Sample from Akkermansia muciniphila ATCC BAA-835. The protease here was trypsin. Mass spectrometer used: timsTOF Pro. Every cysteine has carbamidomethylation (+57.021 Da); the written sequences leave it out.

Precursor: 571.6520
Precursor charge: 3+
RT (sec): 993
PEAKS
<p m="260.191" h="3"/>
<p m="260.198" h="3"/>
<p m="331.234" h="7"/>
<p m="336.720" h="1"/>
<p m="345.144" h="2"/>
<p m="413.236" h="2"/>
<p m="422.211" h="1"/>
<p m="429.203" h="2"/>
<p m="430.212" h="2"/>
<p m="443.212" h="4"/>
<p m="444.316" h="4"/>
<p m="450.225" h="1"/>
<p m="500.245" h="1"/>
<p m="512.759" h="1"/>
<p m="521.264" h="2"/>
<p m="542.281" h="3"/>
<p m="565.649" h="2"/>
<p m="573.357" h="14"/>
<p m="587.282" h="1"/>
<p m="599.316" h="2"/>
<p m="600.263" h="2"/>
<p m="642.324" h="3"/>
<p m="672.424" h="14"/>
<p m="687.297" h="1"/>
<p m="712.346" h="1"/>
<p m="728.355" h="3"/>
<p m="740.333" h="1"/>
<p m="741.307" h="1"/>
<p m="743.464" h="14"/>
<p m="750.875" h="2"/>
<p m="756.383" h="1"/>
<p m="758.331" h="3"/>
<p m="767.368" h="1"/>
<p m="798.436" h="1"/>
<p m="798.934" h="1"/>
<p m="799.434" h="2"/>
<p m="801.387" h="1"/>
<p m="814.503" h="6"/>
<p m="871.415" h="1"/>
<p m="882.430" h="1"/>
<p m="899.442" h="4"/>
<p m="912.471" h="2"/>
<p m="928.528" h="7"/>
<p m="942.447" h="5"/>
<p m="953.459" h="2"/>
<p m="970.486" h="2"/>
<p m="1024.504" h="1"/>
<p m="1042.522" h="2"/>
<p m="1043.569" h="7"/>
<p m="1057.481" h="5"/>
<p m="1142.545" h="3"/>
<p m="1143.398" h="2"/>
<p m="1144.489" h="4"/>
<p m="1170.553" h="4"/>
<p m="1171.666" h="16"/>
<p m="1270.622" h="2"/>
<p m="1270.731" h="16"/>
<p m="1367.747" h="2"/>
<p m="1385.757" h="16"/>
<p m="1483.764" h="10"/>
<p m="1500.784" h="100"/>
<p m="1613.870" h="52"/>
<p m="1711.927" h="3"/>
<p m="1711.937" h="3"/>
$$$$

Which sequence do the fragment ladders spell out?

The precursor ion at m/z 571.6520 carries charge 3+, so its neutral mass is 1711.934 Da.

y ladder as read from the C-terminus, with water plus a proton (19.018) as the base:
y2 260.198: +241.180 = a gap that fits K + L/I (order open)
y3 331.234: +71.036 = A
y4 444.316: +113.082 = L/I
y5 573.357: +129.041 = E
y6 672.424: +99.067 = V
y7 743.464: +71.040 = A
y8 814.503: +71.039 = A
y10 1043.569: +229.066 = a gap that fits D + N (order open)
y11 1171.666: +128.097 = K
y12 1270.731: +99.065 = V
y13 1385.757: +115.026 = D
y14 1500.784: +115.027 = D
y15 1613.870: +113.086 = L/I
Between the last y ion and the whole peptide (MH+): 99.07 = V

b ladder from the N-terminus, baseline proton = 1.007:
b? 443.212: +442.205 = a gap that this step does not resolve
b? 542.281: +99.069 = V
b? 899.442: +357.161 = a gap that this step does not resolve
b? 970.486: +71.044 = A

From these steps alone: VLDDVK<229.066>AAVELA<241.180>. Each L may be isoleucine.

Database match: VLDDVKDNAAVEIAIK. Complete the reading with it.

The gap of 229.066 is DN, calculated 229.070.
The gap of 241.180 is IK, calculated 241.179.
Total: 1711.936 Da calculated, 1711.934 Da from the precursor.

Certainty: 0.99
Labelled peaks: 260.198: y2 +IK, 331.234: y3 +A, 444.316: y4 +I, 573.357: y5 +E, 672.424: y6 +V, 336.720: y6^2, 743.464: y7 +A, 814.503: y8 +A, 1043.569: y10 +DN, 1171.666: y11 +K, 1270.731: y12 +V, 1385.757: y13 +D, 1500.784: y14 +D, 1613.870: y15 +L, 443.212: b4, 542.281: b5 +V, 899.442: b8 +KDN, 450.225: b8^2, 970.486: b9 +A, 521.264: b10^2 +A, 1367.747: y13-H2O, 1483.764: y14-NH3, 798.436: y15-H2O^2, 953.459: b9-NH3, 565.649: precursor-H2O^3, 413.236: internal AVEI, 798.934: y15-H2O^2 iso1, 799.434: y15-H2O^2 iso2